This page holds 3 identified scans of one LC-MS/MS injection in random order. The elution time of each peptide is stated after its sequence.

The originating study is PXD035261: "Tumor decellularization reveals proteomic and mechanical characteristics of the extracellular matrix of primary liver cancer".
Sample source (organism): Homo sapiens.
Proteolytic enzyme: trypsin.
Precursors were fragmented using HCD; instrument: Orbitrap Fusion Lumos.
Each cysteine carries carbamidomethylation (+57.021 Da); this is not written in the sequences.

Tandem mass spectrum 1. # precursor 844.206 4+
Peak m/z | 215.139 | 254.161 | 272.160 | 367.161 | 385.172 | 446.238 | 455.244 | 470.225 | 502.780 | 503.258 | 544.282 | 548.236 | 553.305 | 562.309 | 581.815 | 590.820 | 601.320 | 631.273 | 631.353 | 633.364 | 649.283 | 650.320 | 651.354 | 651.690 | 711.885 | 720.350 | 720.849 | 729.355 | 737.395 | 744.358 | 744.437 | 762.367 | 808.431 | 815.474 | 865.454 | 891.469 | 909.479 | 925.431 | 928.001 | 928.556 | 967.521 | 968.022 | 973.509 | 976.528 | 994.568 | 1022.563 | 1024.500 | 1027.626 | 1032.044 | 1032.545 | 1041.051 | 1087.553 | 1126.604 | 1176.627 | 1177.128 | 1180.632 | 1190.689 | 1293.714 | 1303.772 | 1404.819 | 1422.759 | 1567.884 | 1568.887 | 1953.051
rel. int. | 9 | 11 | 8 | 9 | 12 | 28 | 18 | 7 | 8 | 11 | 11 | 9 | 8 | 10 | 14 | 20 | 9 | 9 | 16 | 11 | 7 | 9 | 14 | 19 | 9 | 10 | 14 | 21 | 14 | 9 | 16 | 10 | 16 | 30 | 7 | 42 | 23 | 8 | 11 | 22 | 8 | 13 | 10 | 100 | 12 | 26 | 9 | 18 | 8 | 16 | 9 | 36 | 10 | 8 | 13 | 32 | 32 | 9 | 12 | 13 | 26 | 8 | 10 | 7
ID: PRPGVTEATITGLEPGTEYTIYVIALKNNQK, 99%
Explained peaks: 976.528 = y17 2+, 891.469 = b9-H2O, 1180.632 = b12, 1190.689 = y10, 815.474 = y7, 446.238 = b9-H2O 2+, 1422.759 = b14, 1022.563 = b10, 909.479 = b9, 928.556 = y8, 590.820 = b12 2+, 651.690 = y17 3+ M+1, 455.244 = b9 2+, 1027.626 = y9, 744.437 = y6, 631.353 = y5, 1032.545 = y18-NH3 2+, 808.431 = b8, 737.395 = b7, 651.354 = y17 3+, 581.815 = b12-H2O 2+, 1404.819 = y12, 1177.128 = y21 2+ M+1, 968.022 = y17-NH3 2+, 385.172 = int EPGT, 994.568 = a10, 1303.772 = y11, 254.161 = b2, 928.001 = y16 2+, 503.258 = y4, 562.309 = b11 2+, 1568.887 = y13 M+1, 1041.051 = y18 2+, 215.139 = int TI, 1293.714 = b13, 711.885 = b14 2+, 548.236 = int PGTEY, 272.160 = int ITG, 553.305 = b11-H2O 2+, 502.780 = b10-H2O 2+, 1567.884 = y13, 1176.627 = y21 2+, 967.521 = y17-H2O 2+, 1032.044 = y18-H2O 2+, 649.283 = int PGTEYT
Eluted at 51.7 min

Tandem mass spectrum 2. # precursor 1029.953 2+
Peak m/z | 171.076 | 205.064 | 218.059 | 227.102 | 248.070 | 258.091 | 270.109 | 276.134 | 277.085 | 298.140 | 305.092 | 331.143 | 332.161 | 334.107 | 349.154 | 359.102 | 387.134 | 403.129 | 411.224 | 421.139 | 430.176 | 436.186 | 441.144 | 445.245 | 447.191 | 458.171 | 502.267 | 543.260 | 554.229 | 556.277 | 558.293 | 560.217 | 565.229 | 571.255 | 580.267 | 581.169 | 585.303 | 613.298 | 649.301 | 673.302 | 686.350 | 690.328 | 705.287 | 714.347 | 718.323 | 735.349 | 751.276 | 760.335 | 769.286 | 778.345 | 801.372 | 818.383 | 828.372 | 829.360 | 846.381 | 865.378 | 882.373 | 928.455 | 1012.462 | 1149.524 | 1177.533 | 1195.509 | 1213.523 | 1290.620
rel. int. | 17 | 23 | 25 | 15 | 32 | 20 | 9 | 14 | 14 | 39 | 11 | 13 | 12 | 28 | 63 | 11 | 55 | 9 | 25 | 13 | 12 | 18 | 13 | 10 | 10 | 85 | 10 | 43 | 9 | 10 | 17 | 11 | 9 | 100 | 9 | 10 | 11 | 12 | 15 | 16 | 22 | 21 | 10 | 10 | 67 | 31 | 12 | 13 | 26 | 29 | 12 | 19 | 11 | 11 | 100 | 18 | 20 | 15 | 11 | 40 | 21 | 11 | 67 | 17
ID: CPEALFQPSFLGM[+15.9949]ESCGI, 99%
Explained peaks: 571.255 = b5, 846.381 = b7, 458.171 = b4, 1213.523 = y11, 718.323 = b6, 349.154 = y3, 387.134 = b3, 543.260 = a5, 1149.524 = y11-CH4SO, 298.140 = int PEA, 248.070 = int SC, 334.107 = int GM[+15.9949]E, 769.286 = y7, 411.224 = int PEAL, 218.059 = int CG, 205.064 = int GM[+15.9949], 686.350 = int PEALFQ, 690.328 = a6, 1177.533 = b10, 258.091 = b2, 882.373 = y8, 818.383 = a7, 436.186 = y4, 558.293 = int PEALF, 1290.620 = b11, 649.301 = int PSFLGM[+15.9949], 227.102 = int PE, 277.085 = int M[+15.9949]E, 276.134 = int FQ, 331.143 = y3-H2O, 421.139 = int GM[+15.9949]ES, 430.176 = a4, 751.276 = y7-H2O, 332.161 = int PSF, 305.092 = int SCG, 829.360 = b7-NH3, 1012.462 = b9-H2O, 1195.509 = y11-H2O, 828.372 = b7-H2O, 447.191 = int LGM[+15.9949]E, 705.287 = y7-CH4SO, 445.245 = int PSFL, 502.267 = int PSFLG, 565.229 = y5
Eluted at 56.9 min

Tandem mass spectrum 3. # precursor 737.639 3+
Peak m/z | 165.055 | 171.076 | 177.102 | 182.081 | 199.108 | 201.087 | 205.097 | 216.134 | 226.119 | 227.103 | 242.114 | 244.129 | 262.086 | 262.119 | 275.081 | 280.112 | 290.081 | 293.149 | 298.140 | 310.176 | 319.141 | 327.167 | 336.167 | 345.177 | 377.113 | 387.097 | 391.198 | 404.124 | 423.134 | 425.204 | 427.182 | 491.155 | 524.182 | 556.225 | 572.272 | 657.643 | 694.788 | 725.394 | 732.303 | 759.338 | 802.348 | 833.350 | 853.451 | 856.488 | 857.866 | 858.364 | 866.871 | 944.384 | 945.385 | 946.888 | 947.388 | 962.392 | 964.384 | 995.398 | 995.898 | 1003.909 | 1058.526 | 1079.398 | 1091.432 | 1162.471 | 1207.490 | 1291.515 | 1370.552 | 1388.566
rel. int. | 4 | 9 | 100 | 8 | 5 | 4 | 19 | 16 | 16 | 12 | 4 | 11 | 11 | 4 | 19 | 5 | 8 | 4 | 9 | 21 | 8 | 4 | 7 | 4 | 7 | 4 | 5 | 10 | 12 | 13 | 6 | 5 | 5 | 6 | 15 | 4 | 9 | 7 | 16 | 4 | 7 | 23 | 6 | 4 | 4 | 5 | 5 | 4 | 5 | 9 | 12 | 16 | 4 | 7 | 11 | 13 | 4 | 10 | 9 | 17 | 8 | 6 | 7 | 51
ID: GFNCESKPEAEETCFDKY, 99%
Explained peaks: 177.102 = a2, 1388.566 = y11, 833.350 = y6, 310.176 = y2, 205.097 = b2, 275.081 = int NC, 1162.471 = y9, 732.303 = y5, 216.134 = int SK, 962.392 = y7, 572.272 = y4, 425.204 = y3, 1003.909 = y16 2+, 947.388 = y15 2+ M+1, 227.103 = int PE, 423.134 = int CFD, 244.129 = int DK, 995.898 = y16-NH3 2+ M+1, 262.086 = int TC, 404.124 = int NCE, 694.788 = y11 2+, 1091.432 = y8, 946.888 = y15 2+, 298.140 = int PEA, 290.081 = int CE, 319.141 = b3, 182.081 = y1, 377.113 = int CES, 1370.552 = y11-H2O, 802.348 = y13 2+, 995.398 = y16-NH3 2+, 427.182 = int PEAE, 1291.515 = y10, 556.225 = int PEAEE, 858.364 = y14-NH3 2+, 866.871 = y14 2+, 199.108 = int PE-CO, 491.155 = int NCES, 524.182 = int TCFD, 391.198 = int FDK, 945.385 = y7-H2O M+1, 857.866 = y14-H2O 2+, 944.384 = y7-H2O, 201.087 = int EA, 327.167 = int ESK-H2O, 262.119 = int FN, 293.149 = y2-NH3, 345.177 = int ESK
Eluted at 32.4 min